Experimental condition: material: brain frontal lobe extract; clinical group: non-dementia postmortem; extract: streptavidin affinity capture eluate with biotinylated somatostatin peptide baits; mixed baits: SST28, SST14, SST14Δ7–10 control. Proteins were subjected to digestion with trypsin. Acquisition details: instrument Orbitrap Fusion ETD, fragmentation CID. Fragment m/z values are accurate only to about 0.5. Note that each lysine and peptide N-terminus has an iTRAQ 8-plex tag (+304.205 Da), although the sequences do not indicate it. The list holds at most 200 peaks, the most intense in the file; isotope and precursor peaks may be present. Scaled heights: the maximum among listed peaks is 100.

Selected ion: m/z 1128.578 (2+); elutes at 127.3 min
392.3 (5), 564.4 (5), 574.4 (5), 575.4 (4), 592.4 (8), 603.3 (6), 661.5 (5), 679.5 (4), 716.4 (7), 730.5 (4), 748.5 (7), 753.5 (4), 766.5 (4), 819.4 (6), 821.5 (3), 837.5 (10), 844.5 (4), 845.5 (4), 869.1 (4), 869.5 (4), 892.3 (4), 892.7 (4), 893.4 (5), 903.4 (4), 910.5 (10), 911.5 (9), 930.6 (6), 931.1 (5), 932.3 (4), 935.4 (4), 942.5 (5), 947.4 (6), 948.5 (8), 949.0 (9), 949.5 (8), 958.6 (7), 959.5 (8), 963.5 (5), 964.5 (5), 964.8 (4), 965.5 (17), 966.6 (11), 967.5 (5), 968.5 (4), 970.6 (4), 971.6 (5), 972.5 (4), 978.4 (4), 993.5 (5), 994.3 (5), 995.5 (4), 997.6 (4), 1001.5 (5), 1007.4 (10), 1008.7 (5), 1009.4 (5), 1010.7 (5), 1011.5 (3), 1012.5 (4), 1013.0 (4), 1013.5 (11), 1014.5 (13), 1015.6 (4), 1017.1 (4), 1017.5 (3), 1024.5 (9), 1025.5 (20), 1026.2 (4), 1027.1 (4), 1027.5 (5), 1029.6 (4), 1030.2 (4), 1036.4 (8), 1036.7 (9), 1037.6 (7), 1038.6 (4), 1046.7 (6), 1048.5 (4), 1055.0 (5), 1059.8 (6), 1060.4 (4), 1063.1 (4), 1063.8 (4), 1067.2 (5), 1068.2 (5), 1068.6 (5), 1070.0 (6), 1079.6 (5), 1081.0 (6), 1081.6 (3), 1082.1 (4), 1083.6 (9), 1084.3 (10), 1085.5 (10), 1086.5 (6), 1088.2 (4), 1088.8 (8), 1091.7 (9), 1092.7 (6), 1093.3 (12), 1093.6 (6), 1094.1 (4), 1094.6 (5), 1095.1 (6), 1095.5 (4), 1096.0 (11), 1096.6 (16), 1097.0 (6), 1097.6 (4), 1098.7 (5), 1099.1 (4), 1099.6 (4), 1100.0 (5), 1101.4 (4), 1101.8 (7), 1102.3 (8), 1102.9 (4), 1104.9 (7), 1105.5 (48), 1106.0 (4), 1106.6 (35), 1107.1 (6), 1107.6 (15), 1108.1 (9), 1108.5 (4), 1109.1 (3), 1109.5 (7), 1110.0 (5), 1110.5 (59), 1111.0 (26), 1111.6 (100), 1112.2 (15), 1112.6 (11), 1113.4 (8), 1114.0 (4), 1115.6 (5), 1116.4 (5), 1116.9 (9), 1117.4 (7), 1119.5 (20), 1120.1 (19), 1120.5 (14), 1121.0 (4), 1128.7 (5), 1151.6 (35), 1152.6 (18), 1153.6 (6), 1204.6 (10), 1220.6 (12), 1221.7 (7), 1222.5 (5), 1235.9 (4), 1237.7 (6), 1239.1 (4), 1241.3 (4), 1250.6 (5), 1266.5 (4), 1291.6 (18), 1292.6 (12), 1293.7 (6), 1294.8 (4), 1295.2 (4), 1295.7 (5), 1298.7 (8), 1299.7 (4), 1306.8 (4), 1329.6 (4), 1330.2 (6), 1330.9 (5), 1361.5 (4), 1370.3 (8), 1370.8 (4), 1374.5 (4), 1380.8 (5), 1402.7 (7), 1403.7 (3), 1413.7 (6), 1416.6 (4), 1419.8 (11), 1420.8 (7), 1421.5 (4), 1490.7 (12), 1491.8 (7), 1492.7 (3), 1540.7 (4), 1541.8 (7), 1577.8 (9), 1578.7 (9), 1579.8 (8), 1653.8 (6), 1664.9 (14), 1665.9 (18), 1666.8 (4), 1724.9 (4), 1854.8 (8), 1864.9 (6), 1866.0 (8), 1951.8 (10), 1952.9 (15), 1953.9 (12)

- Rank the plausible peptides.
  SSLSSAQADFNQLAELDR
Match confidence: 99%

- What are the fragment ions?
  [(392.3, "b1"), (564.4, "a3"), (574.4, "b3-H2O"), (592.4, "b3"), (603.3, "y5"), (661.5, "b4-H2O"), (679.5, "b4"), (716.4, "y6"), (748.5, "b5-H2O"), (766.5, "b5"), (819.4, "b6-H2O"), (837.5, "b6"), (844.5, "y7"), (947.4, "b7-H2O"), (948.5, "b7-NH3"), (958.6, "y8"), (965.5, "b7"), (966.6, "b7 M+1"), (1036.7, "b8"), (1037.6, "b8 M+1"), (1105.5, "y9"), (1119.5, "prec-H2O++"), (1151.6, "b9"), (1152.6, "b9 M+1"), (1220.6, "y10"), (1221.7, "y10 M+1"), (1291.6, "y11"), (1292.6, "y11 M+1"), (1298.7, "b10"), (1299.7, "b10 M+1"), (1402.7, "y12-NH3"), (1403.7, "y12-NH3 M+1"), (1419.8, "y12"), (1420.8, "y12 M+1"), (1490.7, "y13"), (1491.8, "y13 M+1"), (1540.7, "b12"), (1577.8, "y14"), (1578.7, "y14 M+1"), (1653.8, "b13"), (1664.9, "y15"), (1724.9, "b14"), (1864.9, "y17")]

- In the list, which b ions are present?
  b1, b3, b4, b5, b6, b7, b8, b9, b10, b12, b13 and b14.